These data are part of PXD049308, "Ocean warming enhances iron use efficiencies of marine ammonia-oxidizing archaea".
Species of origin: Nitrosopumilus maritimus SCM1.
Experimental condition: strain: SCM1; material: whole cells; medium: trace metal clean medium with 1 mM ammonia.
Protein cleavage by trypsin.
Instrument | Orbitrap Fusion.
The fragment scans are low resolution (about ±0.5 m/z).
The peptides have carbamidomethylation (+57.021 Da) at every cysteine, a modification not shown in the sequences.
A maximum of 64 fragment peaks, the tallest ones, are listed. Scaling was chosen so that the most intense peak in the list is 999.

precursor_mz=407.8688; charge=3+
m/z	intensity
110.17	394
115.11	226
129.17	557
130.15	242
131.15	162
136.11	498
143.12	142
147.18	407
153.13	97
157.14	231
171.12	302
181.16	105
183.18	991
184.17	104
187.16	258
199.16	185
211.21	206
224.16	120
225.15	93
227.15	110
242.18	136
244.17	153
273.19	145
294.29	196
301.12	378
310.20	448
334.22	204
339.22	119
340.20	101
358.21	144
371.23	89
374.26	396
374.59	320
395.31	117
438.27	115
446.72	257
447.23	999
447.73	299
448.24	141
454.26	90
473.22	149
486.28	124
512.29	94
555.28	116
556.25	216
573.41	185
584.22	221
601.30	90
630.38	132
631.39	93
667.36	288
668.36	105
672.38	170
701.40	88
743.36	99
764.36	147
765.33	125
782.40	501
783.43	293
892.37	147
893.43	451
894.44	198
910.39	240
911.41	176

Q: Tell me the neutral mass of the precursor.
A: M = (m/z − 1.00728) × 3 = 1220.585 Da.

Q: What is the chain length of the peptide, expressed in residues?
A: Peptide length = 10 residues.

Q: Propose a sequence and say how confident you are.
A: TPIQDGYHYK
Match confidence: 0.99
Competing matches: -

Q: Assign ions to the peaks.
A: y1 147.18; y2 310.20; y3 447.23; y3++ 224.16; y5 667.36; y5++ 334.22; y6 782.40; y7 910.39; y8++ 512.29; y9+++ 374.26; b2 199.16; b5 555.28; y1-H2O 129.17; b2-H2O 181.16; a2 171.12; imm. H 110.17; imm. Y 136.11; y5 isotope 668.36; y6 isotope 783.43; y7 isotope 911.41